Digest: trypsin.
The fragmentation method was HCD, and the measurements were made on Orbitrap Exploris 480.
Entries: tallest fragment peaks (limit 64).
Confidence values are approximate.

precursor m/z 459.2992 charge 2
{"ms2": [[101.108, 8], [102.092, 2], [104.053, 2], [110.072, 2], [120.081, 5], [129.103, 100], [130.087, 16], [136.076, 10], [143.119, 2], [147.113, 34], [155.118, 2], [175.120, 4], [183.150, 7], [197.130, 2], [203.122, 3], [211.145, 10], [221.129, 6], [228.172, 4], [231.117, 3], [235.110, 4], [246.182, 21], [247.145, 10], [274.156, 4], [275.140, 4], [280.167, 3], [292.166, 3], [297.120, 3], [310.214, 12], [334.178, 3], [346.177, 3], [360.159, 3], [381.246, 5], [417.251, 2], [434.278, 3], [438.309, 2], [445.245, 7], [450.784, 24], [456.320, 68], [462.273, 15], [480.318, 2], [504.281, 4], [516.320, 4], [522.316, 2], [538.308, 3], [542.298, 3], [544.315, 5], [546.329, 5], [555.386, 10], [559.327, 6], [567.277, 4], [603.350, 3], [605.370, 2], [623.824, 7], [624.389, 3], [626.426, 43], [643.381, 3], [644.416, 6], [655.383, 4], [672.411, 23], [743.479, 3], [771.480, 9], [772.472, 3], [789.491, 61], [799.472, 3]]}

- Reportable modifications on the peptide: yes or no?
  No, none to report.

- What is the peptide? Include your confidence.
  KYAVPIVK
Confidence: 99%
Close rivals: -

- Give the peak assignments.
  a1 = 101.108 | y1-H2O = 129.103 | y1-NH3 = 130.087 | Imm-Y = 136.076 | y1 = 147.113 | int. PI-CO = 183.150 | int. VP = 197.130 | int. PI = 211.145 | y2-H2O = 228.172 | int. YA = 235.110 | y2 = 246.182 | b2-H2O = 274.156 | b2-NH3 = 275.140 | b5++ = 280.167 | b2 = 292.166 | int. VPI = 310.214 | int. YAV = 334.178 | b3-NH3 = 346.177 | a4 = 434.278 | y4-H2O = 438.309 | b4-NH3 = 445.245 | precursor-NH3++ = 450.784 | y4 = 456.320 | b4 = 462.273 | b5-NH3 = 542.298 | y5 = 555.386 | b5 = 559.327 | y6 = 626.426 | a6 = 644.416 | b6-NH3 = 655.383 | b6 = 672.411 | b7 = 771.480 | y7 = 789.491

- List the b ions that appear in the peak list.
  b2, b4, b5, b6 and b7.

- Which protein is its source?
  Sulfite reductase, assimilatory-type (C3Y92_10065, A0A4V0YQU8, Solidesulfovibrio carbinolicus), residues 44 to 51.